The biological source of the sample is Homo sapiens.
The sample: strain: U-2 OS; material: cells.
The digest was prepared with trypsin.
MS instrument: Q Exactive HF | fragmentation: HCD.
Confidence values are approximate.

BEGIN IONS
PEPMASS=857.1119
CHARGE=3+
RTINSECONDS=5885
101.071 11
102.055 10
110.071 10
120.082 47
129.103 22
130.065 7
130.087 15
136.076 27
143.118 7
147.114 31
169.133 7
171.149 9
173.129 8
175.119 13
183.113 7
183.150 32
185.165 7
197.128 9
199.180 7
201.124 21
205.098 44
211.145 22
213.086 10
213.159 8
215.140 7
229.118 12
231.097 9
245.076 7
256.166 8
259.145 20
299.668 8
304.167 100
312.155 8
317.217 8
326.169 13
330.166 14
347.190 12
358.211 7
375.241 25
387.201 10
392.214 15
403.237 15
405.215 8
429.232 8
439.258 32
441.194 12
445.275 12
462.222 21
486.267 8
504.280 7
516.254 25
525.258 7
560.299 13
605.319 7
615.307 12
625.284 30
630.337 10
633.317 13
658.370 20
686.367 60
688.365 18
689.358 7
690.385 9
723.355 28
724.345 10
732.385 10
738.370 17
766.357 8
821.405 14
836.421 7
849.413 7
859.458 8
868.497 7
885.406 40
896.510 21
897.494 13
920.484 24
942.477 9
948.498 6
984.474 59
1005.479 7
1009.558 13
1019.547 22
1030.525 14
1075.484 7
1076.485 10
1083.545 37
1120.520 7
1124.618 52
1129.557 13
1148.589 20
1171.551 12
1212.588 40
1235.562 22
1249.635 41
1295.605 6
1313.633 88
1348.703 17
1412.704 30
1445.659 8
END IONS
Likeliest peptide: RFPDGIPLLDPIDDM(ox)GIQDQGLK (secure, 99%)
Mods: oxidation on M15
Chemical formula: C113H181N29O37S
Calculated mass: 2568.2894 Da
Mass error: +9.5 ppm
Cleavages seen: 12 of 22
From protein: Exosome RNA helicase MTR4 (MTREX, P42285)
Location: 769-791
Residues the ladder does not order: R1-D4, G5-I6, L9-D10, P11-I12, D14-I17, G21-L22
Fragment matches:
Imm-Q: 101.071
Imm-F: 120.082
y1-H2O: 129.103
y1-NH3: 130.087
y1: 147.114
y3: 317.217
b7 2+: 392.214
PLLD internal: 439.258
y4: 445.275
b4: 516.254
y5: 560.299
a6: 658.370
b6: 686.367
y6: 688.365
y13 2+: 723.355
b8: 896.510
y17 2+: 942.477
y10: 1120.520
b10: 1124.618
y11: 1235.562